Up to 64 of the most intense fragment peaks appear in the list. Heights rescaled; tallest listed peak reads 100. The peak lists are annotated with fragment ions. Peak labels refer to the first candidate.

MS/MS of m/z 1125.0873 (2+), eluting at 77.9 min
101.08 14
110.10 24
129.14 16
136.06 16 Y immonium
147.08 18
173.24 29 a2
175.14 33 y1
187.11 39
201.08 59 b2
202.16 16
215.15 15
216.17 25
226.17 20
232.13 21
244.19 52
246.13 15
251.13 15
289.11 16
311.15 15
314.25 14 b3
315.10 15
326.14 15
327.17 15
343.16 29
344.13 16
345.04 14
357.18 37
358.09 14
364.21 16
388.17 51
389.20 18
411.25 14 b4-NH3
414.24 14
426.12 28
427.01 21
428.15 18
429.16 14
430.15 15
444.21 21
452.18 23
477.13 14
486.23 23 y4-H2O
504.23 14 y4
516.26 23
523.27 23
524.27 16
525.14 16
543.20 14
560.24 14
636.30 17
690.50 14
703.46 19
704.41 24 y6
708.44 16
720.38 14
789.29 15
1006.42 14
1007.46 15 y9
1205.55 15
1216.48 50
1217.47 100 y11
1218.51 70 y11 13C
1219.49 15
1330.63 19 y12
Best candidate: TVINQVTYLPISSEVTDVN[Deamidated]R
Chance of being right: 55%
Other contenders: TVIN[Deamidated]QVTYLPISSEVTDVNR (10%); something else (35%)
The fragments leave the site open.
Neutral mass: 2248.160 Da

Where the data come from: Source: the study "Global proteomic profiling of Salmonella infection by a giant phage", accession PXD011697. The sample was sourced from Salmonella phage SPN3US. Cells pelleted, boiled in SDS buffer, separated on 12% SDS-PAGE, each lane cut into six slices, reduced (TCEP), alkylated (iodoacetamide), trypsin digested in gel; HPLC-ESI-MS/MS on Orbitrap Fusion Lumos. Sample details: material: cells; medium: M9CA medium with glucose. The peptides come from proteins digested with trypsin. Spectrometer: Orbitrap Fusion Lumos. Expect fragment mass errors of up to 0.5 m/z.